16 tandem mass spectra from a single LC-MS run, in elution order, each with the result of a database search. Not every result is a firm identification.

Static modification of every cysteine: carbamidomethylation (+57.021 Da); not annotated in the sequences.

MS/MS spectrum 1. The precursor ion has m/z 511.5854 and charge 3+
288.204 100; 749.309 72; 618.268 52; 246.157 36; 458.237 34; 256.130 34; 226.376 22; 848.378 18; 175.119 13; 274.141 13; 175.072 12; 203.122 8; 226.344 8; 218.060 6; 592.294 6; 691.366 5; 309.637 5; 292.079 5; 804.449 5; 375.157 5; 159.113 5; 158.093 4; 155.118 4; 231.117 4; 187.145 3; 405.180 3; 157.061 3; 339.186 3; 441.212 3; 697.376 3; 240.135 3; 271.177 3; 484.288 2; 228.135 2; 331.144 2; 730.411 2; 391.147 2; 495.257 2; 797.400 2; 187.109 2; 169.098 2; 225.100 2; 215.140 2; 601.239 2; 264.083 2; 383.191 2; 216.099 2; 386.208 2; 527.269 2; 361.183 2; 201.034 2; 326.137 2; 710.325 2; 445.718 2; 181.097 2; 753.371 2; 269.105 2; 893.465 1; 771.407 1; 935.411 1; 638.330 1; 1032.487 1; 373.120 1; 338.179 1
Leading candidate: LTNTASNHSMDLTK
Assignment confidence: 60%
Not ruled out: none of these (40%)
Ions assigned: 187.145 a2, 215.140 b2, 710.325 y13^2, 1032.487 y9

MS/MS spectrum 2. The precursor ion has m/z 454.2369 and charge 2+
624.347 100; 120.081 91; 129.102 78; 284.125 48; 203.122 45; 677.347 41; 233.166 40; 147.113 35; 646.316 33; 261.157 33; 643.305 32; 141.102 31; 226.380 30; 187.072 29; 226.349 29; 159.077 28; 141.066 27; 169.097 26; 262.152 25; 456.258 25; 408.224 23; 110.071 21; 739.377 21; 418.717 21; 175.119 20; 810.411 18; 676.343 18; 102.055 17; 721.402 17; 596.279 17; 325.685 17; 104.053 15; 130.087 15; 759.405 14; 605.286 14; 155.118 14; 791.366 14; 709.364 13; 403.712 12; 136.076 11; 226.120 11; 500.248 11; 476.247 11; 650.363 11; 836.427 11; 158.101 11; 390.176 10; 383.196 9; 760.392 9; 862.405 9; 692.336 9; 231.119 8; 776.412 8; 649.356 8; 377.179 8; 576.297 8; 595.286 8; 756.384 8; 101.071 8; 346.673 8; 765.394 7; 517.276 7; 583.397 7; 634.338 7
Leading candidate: TPLNYGSR
Assignment confidence: 90%
Ions assigned: 136.076 Y immonium, 175.119 y1, 262.152 y2, 346.673 y6-17^2, 403.712 y7^2, 408.224 b4-18, 596.279 y5, 646.316 b6, 692.336 y6-17, 709.364 y6

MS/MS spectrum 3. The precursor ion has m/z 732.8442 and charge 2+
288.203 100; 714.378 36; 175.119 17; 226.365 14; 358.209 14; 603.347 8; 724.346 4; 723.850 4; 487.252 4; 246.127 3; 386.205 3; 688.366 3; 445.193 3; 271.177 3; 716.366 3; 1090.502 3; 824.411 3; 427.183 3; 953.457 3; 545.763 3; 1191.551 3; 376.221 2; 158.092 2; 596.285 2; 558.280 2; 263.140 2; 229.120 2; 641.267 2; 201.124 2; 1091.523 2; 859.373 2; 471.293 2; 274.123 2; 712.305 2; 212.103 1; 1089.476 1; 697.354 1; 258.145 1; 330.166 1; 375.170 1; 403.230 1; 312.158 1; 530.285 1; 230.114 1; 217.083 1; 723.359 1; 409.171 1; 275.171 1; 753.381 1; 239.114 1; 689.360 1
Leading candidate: CLTHEAFTETQK
Assignment confidence: 99%
Ions assigned: 246.127 a2, 258.145 y2-17, 274.123 b2, 275.171 y2, 358.209 y3-18, 375.170 b3, 376.221 y3, 487.252 y4-18, 545.763 y9^2, 596.285 y10^2, 641.267 b5, 712.305 b6, 723.850 precursor-18^2, 724.346 precursor-18^2 M+1, 753.381 y6, 824.411 y7, 859.373 b7, 953.457 y8, 1089.476 b9, 1090.502 y9, 1191.551 y10

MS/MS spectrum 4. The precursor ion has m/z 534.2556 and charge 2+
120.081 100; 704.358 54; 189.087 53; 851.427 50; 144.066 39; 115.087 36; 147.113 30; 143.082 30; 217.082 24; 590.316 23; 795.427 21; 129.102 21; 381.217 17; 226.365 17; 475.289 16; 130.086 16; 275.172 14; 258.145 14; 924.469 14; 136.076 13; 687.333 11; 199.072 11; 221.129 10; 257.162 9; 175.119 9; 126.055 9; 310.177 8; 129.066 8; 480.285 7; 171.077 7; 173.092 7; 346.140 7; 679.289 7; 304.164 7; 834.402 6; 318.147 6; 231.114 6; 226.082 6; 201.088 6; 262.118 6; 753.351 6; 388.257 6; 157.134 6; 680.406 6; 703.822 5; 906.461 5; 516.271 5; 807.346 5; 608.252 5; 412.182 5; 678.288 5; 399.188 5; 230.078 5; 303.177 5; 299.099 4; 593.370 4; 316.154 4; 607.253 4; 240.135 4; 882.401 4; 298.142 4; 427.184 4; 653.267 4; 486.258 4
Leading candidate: DTFNDSLQK
Assignment confidence: 99%
Ions assigned: 120.081 F immonium, 129.102 y1-18, 130.086 y1-17, 147.113 y1, 189.087 a2, 199.072 b2-18, 217.082 b2, 230.078 internal ND, 257.162 y2-18, 258.145 y2-17, 262.118 internal FN, 275.172 y2, 298.142 internal DSL-18, 316.154 internal DSL, 346.140 b3-18, 388.257 y3, 475.289 y4, 590.316 y5, 687.333 y6-17, 704.358 y6, 834.402 y7-17, 851.427 y7

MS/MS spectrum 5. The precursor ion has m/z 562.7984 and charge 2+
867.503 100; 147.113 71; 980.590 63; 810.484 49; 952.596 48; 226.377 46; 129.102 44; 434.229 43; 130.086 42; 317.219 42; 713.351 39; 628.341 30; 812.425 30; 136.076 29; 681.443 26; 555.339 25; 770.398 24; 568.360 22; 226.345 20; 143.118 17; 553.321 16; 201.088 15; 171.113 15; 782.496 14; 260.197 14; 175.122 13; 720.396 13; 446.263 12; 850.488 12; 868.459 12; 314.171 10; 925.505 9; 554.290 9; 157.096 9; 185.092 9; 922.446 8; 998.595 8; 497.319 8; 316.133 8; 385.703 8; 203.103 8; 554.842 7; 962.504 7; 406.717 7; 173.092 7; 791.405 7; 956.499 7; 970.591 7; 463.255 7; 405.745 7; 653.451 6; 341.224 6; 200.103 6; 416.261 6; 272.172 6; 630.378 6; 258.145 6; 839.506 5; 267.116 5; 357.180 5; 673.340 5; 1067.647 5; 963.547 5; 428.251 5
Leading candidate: GLSPPQCLPR
Assignment confidence: 90%
Ions assigned: 143.118 a2, 171.113 b2, 175.122 y1, 258.145 b3, 272.172 y2, 385.703 y6^2, 434.229 y7^2, 554.290 precursor-17^2, 673.340 y5, 770.398 y6

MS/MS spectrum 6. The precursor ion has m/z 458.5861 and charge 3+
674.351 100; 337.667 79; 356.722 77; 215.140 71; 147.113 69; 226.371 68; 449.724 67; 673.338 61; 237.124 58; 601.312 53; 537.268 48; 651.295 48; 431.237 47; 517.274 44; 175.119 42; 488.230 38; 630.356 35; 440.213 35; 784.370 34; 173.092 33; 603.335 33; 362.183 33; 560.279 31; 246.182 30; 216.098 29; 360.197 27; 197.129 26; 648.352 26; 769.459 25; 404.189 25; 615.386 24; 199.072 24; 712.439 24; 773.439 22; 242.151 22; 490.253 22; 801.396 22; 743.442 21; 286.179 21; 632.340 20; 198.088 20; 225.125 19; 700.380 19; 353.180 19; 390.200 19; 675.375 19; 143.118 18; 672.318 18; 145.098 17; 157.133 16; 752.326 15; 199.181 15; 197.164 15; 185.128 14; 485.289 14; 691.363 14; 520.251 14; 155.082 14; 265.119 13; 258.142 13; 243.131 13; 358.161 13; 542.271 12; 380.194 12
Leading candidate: KQCALVALEDVK
Assignment confidence: 90%
Ions assigned: 147.113 y1, 246.182 y2, 488.230 b4, 490.253 y4, 601.312 b5, 603.335 y5, 700.380 b6, 773.439 y7
Looks chimeric with: KGWLYYEAGQR (3+, m/z 457.57): 175.119 y1, 360.197 y3, 431.237 y4, 485.289 b4, 560.279 y5, 648.352 b5

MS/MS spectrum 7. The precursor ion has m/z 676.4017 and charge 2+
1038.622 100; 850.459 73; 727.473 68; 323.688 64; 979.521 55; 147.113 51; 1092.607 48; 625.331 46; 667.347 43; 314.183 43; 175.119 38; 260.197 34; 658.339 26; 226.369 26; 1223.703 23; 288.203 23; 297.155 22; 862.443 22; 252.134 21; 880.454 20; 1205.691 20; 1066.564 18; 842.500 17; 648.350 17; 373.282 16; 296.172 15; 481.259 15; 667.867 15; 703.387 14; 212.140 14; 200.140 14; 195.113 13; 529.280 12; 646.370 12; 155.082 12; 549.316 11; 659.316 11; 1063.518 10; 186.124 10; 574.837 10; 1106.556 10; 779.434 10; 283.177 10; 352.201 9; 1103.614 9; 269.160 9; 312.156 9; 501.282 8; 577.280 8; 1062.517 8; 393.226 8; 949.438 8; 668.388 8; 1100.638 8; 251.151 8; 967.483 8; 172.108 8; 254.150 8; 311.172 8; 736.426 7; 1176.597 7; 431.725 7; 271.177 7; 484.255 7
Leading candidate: KGQPVDPASVLLK
Assignment confidence: 99%
Ions assigned: 147.113 y1, 186.124 b2, 260.197 y2, 296.172 b3-18, 297.155 b3-17, 312.156 internal PVD, 314.183 b3, 373.282 y3, 393.226 b4-18, 431.725 b9-18^2, 481.259 b10-18^2, 574.837 y11-18^2, 625.331 b6, 727.473 y7, 842.500 y8, 862.443 b9-18, 880.454 b9, 979.521 b10, 1038.622 y10, 1092.607 b11, 1205.691 b12, 1223.703 y12

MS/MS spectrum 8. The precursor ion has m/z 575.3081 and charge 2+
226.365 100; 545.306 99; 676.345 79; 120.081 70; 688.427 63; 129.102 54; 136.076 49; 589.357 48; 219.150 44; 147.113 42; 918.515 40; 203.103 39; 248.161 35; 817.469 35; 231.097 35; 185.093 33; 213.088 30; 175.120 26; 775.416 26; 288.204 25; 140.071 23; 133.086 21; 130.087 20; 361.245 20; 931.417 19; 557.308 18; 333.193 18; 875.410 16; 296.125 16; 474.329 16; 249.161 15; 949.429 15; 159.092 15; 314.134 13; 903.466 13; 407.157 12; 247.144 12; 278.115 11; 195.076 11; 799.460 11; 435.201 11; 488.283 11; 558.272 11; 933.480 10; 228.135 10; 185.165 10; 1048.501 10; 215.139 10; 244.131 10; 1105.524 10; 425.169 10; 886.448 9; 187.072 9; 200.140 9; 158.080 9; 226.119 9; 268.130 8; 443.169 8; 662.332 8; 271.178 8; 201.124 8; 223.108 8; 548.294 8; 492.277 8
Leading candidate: FVQLNICQK
Assignment confidence: 95%
Ions assigned: 120.081 F immonium, 129.102 y1-18, 130.087 y1-17, 147.113 y1, 219.150 a2, 247.144 b2, 435.201 y3, 488.283 b4, 548.294 y4, 662.332 y5, 775.416 y6, 886.448 y7-17, 903.466 y7
Looks chimeric with: ETTEVDLLTK (2+, m/z 574.81): 231.097 b2, 248.161 y2, 361.245 y3, 474.329 y4, 589.357 y5, 688.427 y6, 817.469 y7, 918.515 y8

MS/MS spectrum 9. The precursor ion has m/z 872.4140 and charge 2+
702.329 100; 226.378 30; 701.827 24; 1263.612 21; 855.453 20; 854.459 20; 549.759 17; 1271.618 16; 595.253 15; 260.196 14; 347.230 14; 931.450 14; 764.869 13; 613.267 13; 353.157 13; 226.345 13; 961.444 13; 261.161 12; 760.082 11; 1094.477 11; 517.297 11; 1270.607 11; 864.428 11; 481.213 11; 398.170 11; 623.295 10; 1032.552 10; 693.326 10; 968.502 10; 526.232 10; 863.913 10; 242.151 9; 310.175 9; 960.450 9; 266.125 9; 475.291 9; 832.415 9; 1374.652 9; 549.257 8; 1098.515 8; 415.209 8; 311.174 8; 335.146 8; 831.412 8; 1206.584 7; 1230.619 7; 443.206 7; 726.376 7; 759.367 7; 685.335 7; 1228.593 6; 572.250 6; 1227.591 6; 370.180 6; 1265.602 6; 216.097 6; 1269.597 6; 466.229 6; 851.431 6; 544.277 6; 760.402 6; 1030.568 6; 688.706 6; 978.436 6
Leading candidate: SQHQGPDDIYLDDLK
Assignment confidence: 90%
Ions assigned: 216.097 b2, 260.196 y2, 335.146 b3-18, 353.157 b3, 481.213 b4, 623.295 y11-18^2, 764.869 y13^2, 863.913 precursor-17^2, 978.436 b9, 1206.584 y10, 1263.612 y11, 1374.652 y12-17

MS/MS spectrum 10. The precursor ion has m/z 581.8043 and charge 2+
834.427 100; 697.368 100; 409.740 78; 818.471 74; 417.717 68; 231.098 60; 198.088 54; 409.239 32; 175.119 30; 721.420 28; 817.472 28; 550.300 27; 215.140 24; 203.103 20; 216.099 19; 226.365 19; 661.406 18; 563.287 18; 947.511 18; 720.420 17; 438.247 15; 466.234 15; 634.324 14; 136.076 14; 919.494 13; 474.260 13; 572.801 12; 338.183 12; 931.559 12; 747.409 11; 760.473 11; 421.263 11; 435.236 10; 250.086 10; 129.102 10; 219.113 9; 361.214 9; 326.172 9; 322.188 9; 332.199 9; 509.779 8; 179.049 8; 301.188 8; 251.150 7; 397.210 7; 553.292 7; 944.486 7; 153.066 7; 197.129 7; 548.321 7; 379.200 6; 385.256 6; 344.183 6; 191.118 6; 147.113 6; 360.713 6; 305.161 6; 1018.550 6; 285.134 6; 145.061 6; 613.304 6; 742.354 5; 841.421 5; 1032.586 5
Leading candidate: GSALHFEVFR
Assignment confidence: 99%
Ions assigned: 145.061 b2, 175.119 y1, 198.088 b3-18, 216.099 b3, 251.150 internal LH, 285.134 internal HF, 305.161 y2-17, 322.188 y2, 417.717 y6^2, 474.260 y7^2, 509.779 y8^2, 550.300 y4, 553.292 y9^2, 572.801 precursor-18^2, 613.304 b6, 697.368 y5, 742.354 b7, 834.427 y6, 841.421 b8, 947.511 y7, 1018.550 y8

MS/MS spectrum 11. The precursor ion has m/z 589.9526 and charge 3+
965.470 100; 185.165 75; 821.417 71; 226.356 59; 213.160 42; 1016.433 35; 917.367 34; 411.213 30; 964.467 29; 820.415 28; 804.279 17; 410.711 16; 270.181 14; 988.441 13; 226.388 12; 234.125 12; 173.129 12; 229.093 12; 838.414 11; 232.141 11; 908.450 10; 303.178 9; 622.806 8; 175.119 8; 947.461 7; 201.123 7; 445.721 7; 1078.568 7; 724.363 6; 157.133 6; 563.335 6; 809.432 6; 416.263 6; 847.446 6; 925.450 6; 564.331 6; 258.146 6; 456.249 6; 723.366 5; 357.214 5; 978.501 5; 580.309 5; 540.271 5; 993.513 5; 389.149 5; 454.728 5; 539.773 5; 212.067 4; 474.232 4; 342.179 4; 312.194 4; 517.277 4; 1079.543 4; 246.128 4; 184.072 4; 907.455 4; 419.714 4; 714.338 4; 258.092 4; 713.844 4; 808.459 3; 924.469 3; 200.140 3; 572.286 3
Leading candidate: NNICLDLSPSHGLDGR
Assignment confidence: 90%
Ions assigned: 175.119 y1, 212.067 b2-17, 229.093 b2, 232.141 y2, 342.179 b3, 410.711 y8-18^2, 419.714 y8^2, 517.277 y5, 713.844 y13^2, 820.415 y8-18, 838.414 y8, 925.450 y9

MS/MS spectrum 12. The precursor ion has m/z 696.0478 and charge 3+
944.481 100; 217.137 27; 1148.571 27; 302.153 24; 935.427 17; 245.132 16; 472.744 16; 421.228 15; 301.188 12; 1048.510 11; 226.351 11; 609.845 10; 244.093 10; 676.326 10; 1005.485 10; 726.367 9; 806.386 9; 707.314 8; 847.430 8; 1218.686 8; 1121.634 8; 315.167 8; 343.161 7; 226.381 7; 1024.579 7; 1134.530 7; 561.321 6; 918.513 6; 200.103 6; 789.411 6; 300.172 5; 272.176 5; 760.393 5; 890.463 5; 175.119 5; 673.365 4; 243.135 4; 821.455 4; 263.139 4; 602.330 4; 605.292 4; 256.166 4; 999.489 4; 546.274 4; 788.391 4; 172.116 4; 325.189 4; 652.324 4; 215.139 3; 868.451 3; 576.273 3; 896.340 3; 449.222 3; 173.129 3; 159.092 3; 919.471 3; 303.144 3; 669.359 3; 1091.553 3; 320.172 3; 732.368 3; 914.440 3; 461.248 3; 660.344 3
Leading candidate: AQSVSPVQAPPPGGSAQLLPGK
Assignment confidence: 90%
Ions assigned: 200.103 b2, 301.188 y3, 561.321 y12^2, 609.845 y13^2, 669.359 b7, 868.451 b9, 1024.579 y11, 1121.634 y12, 1218.686 y13
Looks chimeric with: AALEDTLAETEAR (2+, m/z 695.35): 175.119 y1, 256.166 b3, 605.292 y5, 676.326 y6, 789.411 y7, 890.463 y8, 1005.485 y9, 1134.530 y10

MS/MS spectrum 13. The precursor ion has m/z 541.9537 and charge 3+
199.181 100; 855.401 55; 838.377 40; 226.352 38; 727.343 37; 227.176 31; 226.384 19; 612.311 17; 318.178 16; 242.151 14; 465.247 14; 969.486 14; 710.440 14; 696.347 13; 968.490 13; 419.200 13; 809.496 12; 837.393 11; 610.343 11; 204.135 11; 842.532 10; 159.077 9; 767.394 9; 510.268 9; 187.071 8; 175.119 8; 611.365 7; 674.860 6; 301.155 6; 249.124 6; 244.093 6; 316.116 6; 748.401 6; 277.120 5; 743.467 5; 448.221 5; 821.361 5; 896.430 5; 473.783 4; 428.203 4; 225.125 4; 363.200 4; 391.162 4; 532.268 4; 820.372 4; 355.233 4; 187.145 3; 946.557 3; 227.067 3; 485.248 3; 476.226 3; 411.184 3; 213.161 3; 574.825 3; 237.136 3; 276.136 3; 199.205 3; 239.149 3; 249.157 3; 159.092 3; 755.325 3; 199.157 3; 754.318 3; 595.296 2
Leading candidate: GAFEAMAHVVSLVHR
Assignment confidence: 90%
Ions assigned: 175.119 y1, 276.136 b3, 473.783 y8^2, 574.825 y10^2, 610.343 y11^2, 611.365 y5, 674.860 y12^2, 710.440 y6, 748.401 y13^2, 809.496 y7, 946.557 y8
Looks chimeric with: LLQDFFNGK (2+, m/z 541.29): 204.135 y2, 227.176 b2, 318.178 y3, 355.233 b3, 465.247 y4, 727.343 y6, 855.401 y7, 968.490 y8

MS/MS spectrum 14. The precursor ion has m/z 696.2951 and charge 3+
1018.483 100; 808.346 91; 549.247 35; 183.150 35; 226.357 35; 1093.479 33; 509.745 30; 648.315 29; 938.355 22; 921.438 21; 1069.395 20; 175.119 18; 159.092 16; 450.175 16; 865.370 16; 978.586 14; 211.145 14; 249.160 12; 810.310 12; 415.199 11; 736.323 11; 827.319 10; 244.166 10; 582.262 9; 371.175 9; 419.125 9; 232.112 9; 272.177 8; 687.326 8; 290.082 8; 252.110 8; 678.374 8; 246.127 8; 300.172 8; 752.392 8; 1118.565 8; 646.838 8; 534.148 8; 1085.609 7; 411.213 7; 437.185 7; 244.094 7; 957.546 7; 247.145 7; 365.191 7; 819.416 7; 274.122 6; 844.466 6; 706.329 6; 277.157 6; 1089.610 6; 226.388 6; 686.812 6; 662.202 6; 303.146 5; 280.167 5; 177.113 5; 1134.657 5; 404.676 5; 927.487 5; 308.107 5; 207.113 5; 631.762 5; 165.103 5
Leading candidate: LYCEEDQMPICVVCDR
Assignment confidence: 99%
Ions assigned: 175.119 y1, 183.150 internal PI-28, 211.145 internal PI, 244.094 internal DQ, 246.127 internal IC-28, 249.160 a2, 274.122 internal IC, 277.157 b2, 290.082 internal CE, 371.175 internal PIC, 404.676 y6^2, 419.125 internal CEE, 437.185 b3, 450.175 y3, 509.745 y8^2, 534.148 internal CEED, 549.247 y4, 648.315 y5, 808.346 y6, 921.438 y7, 938.355 b7, 1018.483 y8, 1069.395 b8

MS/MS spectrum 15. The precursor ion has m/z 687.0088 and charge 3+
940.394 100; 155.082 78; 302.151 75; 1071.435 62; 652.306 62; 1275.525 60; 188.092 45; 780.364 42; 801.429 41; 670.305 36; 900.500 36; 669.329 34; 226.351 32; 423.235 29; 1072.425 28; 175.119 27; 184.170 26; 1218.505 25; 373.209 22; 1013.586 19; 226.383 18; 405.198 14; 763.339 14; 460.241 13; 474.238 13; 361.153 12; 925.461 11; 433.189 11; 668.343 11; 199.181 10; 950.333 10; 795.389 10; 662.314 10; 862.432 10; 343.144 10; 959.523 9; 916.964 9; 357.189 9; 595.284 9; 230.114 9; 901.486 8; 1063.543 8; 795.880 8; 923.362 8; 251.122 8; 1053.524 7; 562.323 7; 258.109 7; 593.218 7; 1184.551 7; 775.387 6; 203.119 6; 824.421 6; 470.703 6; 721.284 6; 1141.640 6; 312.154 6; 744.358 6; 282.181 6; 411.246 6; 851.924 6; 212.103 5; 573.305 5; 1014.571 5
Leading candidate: QEVIYELMQTEFHHVR
Assignment confidence: 90%
Ions assigned: 175.119 y1, 230.114 a2, 258.109 b2, 411.246 y3, 744.358 b6-18, 795.389 y12^2, 824.421 y6, 851.924 y13^2, 925.461 y7, 1053.524 y8, 1184.551 y9

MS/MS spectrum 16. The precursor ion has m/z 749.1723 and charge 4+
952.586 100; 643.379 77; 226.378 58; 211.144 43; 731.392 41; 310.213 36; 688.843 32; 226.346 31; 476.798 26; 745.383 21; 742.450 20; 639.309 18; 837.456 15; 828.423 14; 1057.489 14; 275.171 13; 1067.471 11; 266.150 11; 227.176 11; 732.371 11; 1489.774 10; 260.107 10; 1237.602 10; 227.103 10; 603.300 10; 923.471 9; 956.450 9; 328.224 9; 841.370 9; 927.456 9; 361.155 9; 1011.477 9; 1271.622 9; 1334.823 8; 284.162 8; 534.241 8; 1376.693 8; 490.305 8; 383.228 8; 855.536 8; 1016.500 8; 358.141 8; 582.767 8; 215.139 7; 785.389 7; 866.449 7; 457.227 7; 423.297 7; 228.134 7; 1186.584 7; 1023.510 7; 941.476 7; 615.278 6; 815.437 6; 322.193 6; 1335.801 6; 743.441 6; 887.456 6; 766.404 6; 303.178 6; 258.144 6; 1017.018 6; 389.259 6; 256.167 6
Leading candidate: GIPMEKEPEPEPIVLPSVVPLVPAGTVAK
Assignment confidence: 90%
Ions assigned: 258.144 internal GTV, 266.150 internal PSV-18, 284.162 internal PSV, 310.213 internal PIV, 322.193 y7^2, 383.228 internal PSVV, 423.297 internal PIVL, 476.798 y10^2, 643.379 y7, 742.450 y8, 785.389 b7, 855.536 y9, 952.586 y10, 1011.477 b9, 1334.823 y14

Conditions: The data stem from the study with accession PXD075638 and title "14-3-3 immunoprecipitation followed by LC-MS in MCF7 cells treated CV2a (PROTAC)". Origin (species): Homo sapiens. Pan-14-3-3 antibody immunoprecipitation from 1 mg lysate on protein A/G magnetic beads, on-bead trypsin digestion, C18 desalting; nanoLC C18 50 cm, 68 min gradient, Orbitrap Exploris 480, DDA HCD positive mode. Peptides were generated by digestion with trypsin. Spectra from Orbitrap Exploris 480, fragmentation method HCD.